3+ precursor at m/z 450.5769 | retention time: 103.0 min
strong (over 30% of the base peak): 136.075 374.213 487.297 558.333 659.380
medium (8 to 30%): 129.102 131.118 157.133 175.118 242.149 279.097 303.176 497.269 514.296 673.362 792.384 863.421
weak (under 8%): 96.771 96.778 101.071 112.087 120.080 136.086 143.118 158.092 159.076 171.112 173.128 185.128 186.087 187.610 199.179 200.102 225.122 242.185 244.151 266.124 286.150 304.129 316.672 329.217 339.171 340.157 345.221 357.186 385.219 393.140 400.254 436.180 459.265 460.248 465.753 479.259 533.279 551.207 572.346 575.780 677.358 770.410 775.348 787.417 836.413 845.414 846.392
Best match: KLSANYDAIAQR (almost certain)
Modifications: none
Chemical formula: C58H96N18O19
Calculated mass: 1348.7099 Da
Bond coverage: 10 of 11
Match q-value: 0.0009
Neutral mass: 1348.709 Da
Specificity: one end was not made by the enzyme
Residues whose order the peaks leave open: K1-L2
Labelled peaks:
101.071 imm Q
112.087 imm R-NH3
136.075 imm Y
157.133 int AI-CO
158.092 y1-NH3
159.076 int SA
175.118 y1
185.128 int AI
186.087 int AN
187.610 y3^2+
200.102 int AQ
242.185 b2
244.151 y4^2+
279.097 int YD
286.150 y2-NH3
303.176 y2
329.217 b3
357.186 y3-NH3
374.213 y3
393.140 int NYD
400.254 b4
436.180 int SANY
487.297 y4
497.269 b5-NH3
514.296 b5
558.333 y5
673.362 y6
677.358 b6
792.384 b7
845.414 b8-H2O
846.392 b8-NH3
863.421 b8

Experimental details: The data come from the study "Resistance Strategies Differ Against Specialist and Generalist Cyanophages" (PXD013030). Conditions of this sample: organism: Synechococcus; treatment: cyanophage infection. Cleaved with trypsin. Acquisition: HCD on Q Exactive.